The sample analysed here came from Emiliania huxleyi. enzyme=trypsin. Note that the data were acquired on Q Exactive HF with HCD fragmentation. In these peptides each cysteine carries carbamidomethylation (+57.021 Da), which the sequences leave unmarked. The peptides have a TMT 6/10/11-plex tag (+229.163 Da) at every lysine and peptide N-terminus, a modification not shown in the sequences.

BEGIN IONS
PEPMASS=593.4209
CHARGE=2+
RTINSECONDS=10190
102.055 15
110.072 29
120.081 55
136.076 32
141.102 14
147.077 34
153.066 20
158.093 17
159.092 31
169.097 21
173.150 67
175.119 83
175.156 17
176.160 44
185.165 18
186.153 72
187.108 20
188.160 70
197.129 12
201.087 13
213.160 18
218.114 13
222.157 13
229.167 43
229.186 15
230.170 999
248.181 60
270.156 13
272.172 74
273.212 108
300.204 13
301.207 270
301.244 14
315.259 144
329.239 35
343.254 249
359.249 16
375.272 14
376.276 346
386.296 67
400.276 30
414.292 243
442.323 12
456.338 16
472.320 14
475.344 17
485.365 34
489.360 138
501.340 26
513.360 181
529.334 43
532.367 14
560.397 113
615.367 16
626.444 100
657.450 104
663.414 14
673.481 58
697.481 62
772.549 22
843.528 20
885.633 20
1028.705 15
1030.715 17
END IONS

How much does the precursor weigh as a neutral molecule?
1184.827 Da, the result of (m/z minus 1.00728) times 2.

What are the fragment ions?
- y1 +K, 376.28
- y2 +L, 489.36
- y3 +A, 560.40
- y4 +L, 673.48
- y5 +V, 772.55
- y6 +L, 885.63
- b1 +A, 301.21
- b2 +L, 414.29
- b3 +V, 513.36
- b4 +L, 626.44
- b5 +A, 697.48
- y1-NH3, 359.25
- a1, 273.21
- a2, 386.30
- a3, 485.37
- tag ion, 230.17

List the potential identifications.
* ALVLALK (99%)

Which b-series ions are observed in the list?
b1, b2, b3, b4 and b5.

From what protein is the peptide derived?
Acetyl-CoA carboxylase (EHUX00137_LOCUS42096, A0A7S3X210), residues 556 to 562 (not unique: other genes encoding it, 1).